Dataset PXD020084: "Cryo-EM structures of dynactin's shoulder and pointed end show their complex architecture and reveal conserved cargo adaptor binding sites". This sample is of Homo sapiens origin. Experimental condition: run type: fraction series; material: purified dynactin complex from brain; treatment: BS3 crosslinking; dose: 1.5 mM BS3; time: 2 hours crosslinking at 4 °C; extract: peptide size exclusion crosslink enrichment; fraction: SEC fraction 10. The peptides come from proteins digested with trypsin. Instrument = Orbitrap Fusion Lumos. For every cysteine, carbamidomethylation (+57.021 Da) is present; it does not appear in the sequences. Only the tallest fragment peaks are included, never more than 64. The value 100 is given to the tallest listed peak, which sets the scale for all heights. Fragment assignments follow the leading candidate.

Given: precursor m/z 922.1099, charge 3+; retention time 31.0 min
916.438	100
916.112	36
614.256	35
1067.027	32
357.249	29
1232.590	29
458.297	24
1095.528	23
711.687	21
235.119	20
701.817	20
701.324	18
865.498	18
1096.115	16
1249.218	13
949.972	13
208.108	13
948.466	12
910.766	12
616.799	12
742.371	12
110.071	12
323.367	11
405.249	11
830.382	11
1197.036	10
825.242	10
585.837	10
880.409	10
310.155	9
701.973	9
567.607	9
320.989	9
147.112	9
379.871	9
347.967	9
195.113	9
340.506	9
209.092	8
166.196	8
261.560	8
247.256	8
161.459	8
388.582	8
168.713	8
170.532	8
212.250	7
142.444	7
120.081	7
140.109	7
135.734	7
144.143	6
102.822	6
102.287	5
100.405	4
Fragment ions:
Imm-H	110.071
Imm-F	120.081
y1	147.112
b2-18	208.108
b2-17	209.092
PH internal	235.119
y3	357.249
y4	458.297
b6-18	614.256
y11^2	616.799
b13-18^2	701.324
b13-17^2	701.817
prec-18^3	916.112
prec-17^3	916.438
y9	948.466
y17^2	949.972
y19^2	1067.027
y10	1095.528
y11	1232.590
Match: QPFSGDPHMVSVHIHFSNSSDTPIK, probability 90%
Modified residues: none
Formula: C122H182N34O38S
Calculated mass: 2763.3075 Da
Matched intensity: 57%
Bond coverage: 8 of 24
Protein: AP-3 complex subunit beta-2 (AP3B2, Q13367)
Organism: Homo sapiens